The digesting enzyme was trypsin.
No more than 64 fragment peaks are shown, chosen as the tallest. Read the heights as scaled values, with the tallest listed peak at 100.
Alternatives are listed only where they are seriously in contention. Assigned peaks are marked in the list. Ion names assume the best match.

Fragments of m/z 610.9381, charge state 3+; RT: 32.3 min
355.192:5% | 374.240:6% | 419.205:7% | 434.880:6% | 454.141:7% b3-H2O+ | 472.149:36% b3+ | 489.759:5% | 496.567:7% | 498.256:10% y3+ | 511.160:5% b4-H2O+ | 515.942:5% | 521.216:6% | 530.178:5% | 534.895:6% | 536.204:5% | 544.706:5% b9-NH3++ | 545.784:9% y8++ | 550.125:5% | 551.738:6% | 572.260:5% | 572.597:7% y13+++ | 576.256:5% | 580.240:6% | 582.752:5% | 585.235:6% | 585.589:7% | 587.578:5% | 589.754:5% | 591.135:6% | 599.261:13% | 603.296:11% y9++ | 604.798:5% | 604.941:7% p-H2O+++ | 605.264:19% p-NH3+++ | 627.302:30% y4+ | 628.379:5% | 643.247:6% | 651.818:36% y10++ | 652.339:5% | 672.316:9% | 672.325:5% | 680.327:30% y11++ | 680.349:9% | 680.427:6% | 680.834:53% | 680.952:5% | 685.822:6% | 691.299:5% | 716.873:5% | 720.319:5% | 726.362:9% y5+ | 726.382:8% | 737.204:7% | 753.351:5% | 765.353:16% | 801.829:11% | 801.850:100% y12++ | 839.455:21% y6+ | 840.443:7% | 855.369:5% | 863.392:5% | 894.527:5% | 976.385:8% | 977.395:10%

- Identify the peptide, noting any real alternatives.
  DLY[Phospho]GPDNHLVEWHR, probability 99%